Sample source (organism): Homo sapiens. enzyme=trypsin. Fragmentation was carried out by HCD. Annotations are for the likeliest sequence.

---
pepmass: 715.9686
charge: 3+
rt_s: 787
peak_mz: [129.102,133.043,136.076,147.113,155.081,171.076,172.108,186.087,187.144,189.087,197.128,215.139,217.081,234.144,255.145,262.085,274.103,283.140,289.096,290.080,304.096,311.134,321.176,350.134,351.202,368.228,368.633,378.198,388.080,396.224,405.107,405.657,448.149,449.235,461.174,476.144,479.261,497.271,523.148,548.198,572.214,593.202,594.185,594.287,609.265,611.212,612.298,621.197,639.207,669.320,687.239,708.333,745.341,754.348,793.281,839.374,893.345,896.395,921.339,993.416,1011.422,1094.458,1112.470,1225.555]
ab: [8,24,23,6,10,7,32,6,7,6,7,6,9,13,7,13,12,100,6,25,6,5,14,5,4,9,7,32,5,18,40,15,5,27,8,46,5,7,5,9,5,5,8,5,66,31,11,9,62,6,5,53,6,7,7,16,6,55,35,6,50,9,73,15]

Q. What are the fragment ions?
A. {"y1": 147.113, "y2": 234.144, "y3": 321.176, "y4": 378.198, "y5": 449.235, "y6": 609.265, "y7": 708.333, "y8": 839.374, "y9": 896.395, "y10": 1011.422, "y11": 1112.470, "y12": 1225.555, "y15^2": 754.348, "b2": 290.080, "b3": 405.107, "b4": 476.144, "b5": 639.207, "b7": 793.281, "b8": 921.339, "y1-H2O": 129.102, "y11-H2O": 1094.458, "y15-H2O^2": 745.341, "b5-H2O": 621.197, "a1": 133.043, "a2": 262.085, "a4": 448.149, "a5": 611.212, "a8": 893.345, "PG internal": 155.081, "GQ internal": 186.087, "IT-CO internal": 187.144, "TD-CO internal": 189.087, "IT-H2O internal": 197.128, "IT internal": 215.139, "TD internal": 217.081, "TDG internal": 274.103, "PGQ internal": 283.140, "C(cam)AG internal": 289.096, "DGM internal": 304.096, "DAY internal": 350.134, "PGQI internal": 396.224, "PGQIT internal": 497.271, "PGQITD internal": 612.298, "Y immonium": 136.076}

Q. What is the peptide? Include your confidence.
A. C(cam)EDAYPGQITDGMVC(cam)AGSSK
Confidence in the match: confident